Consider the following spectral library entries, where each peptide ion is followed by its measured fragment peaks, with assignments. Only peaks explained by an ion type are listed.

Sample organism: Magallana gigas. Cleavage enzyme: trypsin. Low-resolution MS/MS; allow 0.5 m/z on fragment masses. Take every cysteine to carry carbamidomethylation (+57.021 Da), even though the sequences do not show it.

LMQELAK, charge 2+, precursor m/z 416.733
147.11,23 [y1] 217.18,294 [a2] 218.16,45 [y2]
245.17,187 [b2] 331.34,20 [y3] 373.31,32 [b3]
407.51,227 [prec-H2O++] 460.31,71 [y4] 461.35,15 [y4 M+1]
502.34,37 [b4] 570.27,34 [y5-H2O] 571.30,44 [y5-NH3]
588.34,1000 [y5] 589.35,222 [y5 M+1] 686.37,44 [b6]
719.42,136 [y6] 720.40,47 [y6 M+1]
Reliability: secure, 99%

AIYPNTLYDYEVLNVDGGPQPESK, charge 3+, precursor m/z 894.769
460.22,383 [y4] 461.30,125 [y4 M+1] 620.83,140 [y12++]
668.36,128 [y6-NH3] 685.39,243 [y6] 722.06,351 [b12++]
742.39,225 [y7] 773.51,341 [b7] 774.52,147 [b7 M+1]
778.65,231 [b13++] 799.40,333 [y8] 800.40,192 [y8 M+1]
835.65,130 [b14++] 874.20,165 [y16++] 885.27,616 [b15++]
914.40,1000 [y9] 915.42,550 [y9 M+1] 936.47,129 [b8]
1127.55,236 [y11] 1168.38,380 [y21++] 1240.67,136 [y12]
1343.67,218 [b11] 1442.58,338 [b12] 1443.69,260 [b12 M+1]
1555.81,161 [b13]
Reliability: secure, 99%

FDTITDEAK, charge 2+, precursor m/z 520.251
263.13,99 [b2] 364.24,57 [b3] 459.18,69 [b4-H2O]
462.22,56 [y4] 477.13,54 [b4] 511.18,1000 [prec-H2O++]
563.13,219 [y5] 564.15,50 [y5 M+1] 676.35,94 [y6]
777.35,285 [y7] 778.34,70 [y7 M+1]
Reliability: secure, 99%